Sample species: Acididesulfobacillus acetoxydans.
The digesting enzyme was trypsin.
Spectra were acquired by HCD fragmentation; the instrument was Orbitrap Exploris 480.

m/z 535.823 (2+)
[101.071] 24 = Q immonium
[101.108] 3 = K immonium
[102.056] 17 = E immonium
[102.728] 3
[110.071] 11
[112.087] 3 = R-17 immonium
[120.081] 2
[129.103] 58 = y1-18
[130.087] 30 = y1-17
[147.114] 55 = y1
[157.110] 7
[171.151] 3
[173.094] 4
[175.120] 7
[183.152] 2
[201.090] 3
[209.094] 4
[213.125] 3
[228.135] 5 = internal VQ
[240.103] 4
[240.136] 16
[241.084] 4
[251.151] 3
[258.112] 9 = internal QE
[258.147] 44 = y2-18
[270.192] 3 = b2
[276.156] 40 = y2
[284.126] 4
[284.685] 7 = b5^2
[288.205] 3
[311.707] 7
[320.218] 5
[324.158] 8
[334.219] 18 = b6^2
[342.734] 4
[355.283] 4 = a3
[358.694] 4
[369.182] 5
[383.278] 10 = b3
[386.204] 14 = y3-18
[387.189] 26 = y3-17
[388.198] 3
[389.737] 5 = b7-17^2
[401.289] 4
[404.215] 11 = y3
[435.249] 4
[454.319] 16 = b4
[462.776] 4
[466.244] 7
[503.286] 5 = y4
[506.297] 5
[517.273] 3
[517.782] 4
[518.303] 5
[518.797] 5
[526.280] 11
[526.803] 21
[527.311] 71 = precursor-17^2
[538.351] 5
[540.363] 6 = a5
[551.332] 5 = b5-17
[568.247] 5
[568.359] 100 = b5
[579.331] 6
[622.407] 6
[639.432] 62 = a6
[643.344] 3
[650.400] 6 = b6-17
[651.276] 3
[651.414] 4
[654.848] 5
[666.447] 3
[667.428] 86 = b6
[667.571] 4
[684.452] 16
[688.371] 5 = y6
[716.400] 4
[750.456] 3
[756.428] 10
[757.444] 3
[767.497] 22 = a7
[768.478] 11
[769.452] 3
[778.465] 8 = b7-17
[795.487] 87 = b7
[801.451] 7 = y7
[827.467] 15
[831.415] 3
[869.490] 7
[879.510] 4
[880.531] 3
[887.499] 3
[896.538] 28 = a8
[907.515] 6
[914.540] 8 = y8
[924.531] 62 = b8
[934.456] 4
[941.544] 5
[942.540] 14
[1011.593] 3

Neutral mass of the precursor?
Applying (m/z − 1.00728) × 2 yields 1069.631 Da.

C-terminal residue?
Lysine, K.

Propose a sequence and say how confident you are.
RLLANVQEK, almost certain, 99%